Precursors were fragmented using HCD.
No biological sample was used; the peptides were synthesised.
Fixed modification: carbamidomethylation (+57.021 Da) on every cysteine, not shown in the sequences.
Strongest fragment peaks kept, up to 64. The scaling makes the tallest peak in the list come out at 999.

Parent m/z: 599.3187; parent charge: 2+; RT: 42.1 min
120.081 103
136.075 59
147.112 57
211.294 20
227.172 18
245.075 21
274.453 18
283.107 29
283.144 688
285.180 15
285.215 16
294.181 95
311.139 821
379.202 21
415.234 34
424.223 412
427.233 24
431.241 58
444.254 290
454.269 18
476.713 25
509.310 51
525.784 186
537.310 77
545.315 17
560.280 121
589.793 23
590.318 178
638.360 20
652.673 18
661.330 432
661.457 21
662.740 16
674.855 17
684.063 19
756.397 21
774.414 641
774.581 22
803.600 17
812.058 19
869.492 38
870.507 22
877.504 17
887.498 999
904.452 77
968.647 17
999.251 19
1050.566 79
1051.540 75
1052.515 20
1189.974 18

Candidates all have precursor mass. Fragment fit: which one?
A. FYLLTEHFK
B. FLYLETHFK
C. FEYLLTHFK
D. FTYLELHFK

The answer is A, FYLLTEHFK. For the b and y ions, the match counts are 15 for A, 11 for B, 7 for C and 7 for D.

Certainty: almost certain, 99%
What each peak is: 887.498 [y7]; 311.139 [b2]; 283.144 [a2]; 774.414 [y6]; 661.330 [y5]; 424.223 [b3]; 444.254 [y7++]; 525.784 [y8++]; 590.318 [p-H2O++]; 560.280 [y4]; 120.081 [imm. F]; 294.181 [y2]; 1050.566 [y8]; 537.310 [b4]; 904.452 [b7]; 136.075 [imm. Y]; 431.241 [y3]; 147.112 [y1]; 509.310 [a4]; 869.492 [y7-H2O]; 756.397 [y6-H2O]; 379.202 [y6-NH3++]; 638.360 [b5]